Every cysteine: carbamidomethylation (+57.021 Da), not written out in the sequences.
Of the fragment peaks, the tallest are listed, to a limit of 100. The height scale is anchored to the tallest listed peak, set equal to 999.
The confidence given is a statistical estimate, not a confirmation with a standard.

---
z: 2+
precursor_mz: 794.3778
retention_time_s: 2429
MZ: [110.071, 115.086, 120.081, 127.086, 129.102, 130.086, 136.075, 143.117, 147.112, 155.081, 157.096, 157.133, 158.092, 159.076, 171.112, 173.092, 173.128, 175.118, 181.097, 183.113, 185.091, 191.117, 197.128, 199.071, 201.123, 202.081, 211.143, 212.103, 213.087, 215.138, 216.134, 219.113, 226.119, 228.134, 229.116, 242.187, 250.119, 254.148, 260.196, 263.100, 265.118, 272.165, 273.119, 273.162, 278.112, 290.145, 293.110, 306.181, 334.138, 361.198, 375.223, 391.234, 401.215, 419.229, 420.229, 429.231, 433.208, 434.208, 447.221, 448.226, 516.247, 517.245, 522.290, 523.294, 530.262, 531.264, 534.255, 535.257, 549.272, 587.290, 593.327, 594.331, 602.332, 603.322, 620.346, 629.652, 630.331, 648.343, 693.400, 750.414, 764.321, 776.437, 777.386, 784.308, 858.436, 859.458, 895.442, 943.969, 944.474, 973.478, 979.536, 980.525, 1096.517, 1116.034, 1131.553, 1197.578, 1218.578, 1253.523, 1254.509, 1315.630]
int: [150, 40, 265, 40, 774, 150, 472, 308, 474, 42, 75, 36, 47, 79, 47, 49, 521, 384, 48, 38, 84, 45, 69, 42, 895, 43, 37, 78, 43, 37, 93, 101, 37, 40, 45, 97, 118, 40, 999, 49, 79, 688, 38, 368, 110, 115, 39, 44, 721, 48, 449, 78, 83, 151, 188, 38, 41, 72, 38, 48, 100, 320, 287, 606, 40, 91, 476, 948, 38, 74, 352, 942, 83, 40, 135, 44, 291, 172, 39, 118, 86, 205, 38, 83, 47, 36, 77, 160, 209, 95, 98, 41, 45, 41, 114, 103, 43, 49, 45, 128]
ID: TGNPSSADSALWEPR - probable
PTMs: none
Calculated mass: 1586.7325 Da
Matched intensity: 7%
Bonds covered: 9 of 14
Order taken from the database: T1-G2, S6-A7, S9-L11, E13-P14
Interpreted peaks:
158.09: y1-NH3
159.08: b2
175.12: y1
273.12: b3
401.22: y3
587.29: y4
858.44: y7
973.48: y8
1131.55: y10
1218.58: y11
1315.63: y12

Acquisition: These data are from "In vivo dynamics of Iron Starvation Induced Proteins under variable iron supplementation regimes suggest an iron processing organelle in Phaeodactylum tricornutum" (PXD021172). The sample was obtained from Phaeodactylum tricornutum. Sample details: material: cells. Proteins were subjected to digestion with trypsin. The instrument was Q Exactive Plus.